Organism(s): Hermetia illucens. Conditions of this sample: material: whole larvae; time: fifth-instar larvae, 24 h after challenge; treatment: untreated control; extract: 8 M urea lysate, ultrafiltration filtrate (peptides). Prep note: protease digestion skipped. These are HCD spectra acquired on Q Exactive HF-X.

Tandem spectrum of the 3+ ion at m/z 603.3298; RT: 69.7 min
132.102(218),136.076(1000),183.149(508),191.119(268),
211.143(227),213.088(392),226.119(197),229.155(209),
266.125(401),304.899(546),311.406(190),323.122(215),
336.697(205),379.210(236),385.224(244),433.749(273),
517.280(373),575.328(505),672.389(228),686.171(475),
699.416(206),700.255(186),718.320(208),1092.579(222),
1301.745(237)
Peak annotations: 132.102 y1, 136.076 Y immonium, 183.149 internal LP-CO, 211.143 internal LP, 213.088 internal PD, 226.119 internal PQ, 266.125 b3, 336.697 b7²⁺, 379.210 b4, 385.224 b8²⁺, 433.749 b9²⁺, 517.280 internal PPPPQ, 575.328 b6, 672.389 b7, 1301.745 b13
Sequence: GAHLPVPPPPQPIPDYI (99%)
Calculated monoisotopic mass: 1806.9669 Da
Precursor mass error: +0.4 ppm
Backbone bonds with an ion: 8 of 16
Neutral mass: 1806.968 Da
Residues whose order the peaks leave open: G1-H3, P5-V6, P10-I13, P14-Y16